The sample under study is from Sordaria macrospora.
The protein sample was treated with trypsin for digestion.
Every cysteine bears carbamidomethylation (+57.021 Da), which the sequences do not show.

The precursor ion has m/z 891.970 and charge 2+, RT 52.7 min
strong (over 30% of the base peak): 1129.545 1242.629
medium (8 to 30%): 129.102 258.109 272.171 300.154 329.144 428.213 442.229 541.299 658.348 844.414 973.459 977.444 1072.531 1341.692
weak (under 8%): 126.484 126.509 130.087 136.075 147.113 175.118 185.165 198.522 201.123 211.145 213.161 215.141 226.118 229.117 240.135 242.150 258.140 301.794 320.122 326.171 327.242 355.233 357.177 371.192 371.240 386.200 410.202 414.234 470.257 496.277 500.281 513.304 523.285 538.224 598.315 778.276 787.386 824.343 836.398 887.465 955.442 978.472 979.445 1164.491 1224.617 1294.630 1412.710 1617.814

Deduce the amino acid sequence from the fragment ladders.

Neutral mass 1781.925 Da (precursor m/z 891.970, 2+).

y ladder as read from the C-terminus, with water plus a proton (19.018) as the base:
y1 175.118: +156.100 = R
y2 272.171: +97.053 = P
y3 371.240: +99.069 = V
y4 500.281: +129.041 = E
y6 658.348: +158.067 = a gap that may be A + S, or G + T (this step gives no order)
y7 787.386: +129.038 = E
y8 844.414: +57.028 = G
y9 973.459: +129.045 = E
y10 1072.531: +99.072 = V
y11 1129.545: +57.014 = G
y12 1242.629: +113.084 = L/I
y13 1341.692: +99.063 = V
MH+ exceeds the last y ion by 441.24, corresponding to an unassigned stretch

Reading the b ions from the N-terminus, with a proton (1.007) as the start:
b(n) 300.154: +299.147 = a gap that may be L/I + W (this step gives no order)
b(n) 371.192: +71.038 = A
b(n) 442.229: +71.037 = A
b(n) 541.299: +99.070 = V
b(n) 1412.710: +871.411 = an unassigned stretch
Remainder from the last b ion to MH+ minus water: 352.21 = an unassigned stretch

The steps fix [299.147 Da]AAVLGVEGE[158.067 Da]EVPR, where a mass stands for residues that they leave open. L stands for leucine or isoleucine, which have the same mass.

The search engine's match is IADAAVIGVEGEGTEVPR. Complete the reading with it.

IAD accounts for the 299.147 gap (calc. 299.148).
GT accounts for the 158.067 gap (calc. 158.069).
The whole peptide comes to 1781.916 Da, against 1781.925 measured.

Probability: 99%
Matched peaks:
  1129.55 y11
  1242.63 y12
  973.46 y9
  844.41 y8
  1341.69 y13
  541.30 b6
  442.23 b5
  329.14 int ADAA
  272.17 y2
  1072.53 y10
  258.11 int ADA
  300.15 b3
  658.35 y6
  357.18 int DAAV
  414.23 a5
  371.19 b4
  371.24 y3
  242.15 int AAV
  355.23 int AAVI
  1412.71 b15
  955.44 y9-H2O
  513.30 a6
  201.12 int VE-CO
  1224.62 y12-H2O
  787.39 y7
  175.12 y1
  500.28 y4
  523.29 b6-H2O
  185.17 int VI-CO
  213.16 int VI
  229.12 int VE
  326.17 int EVP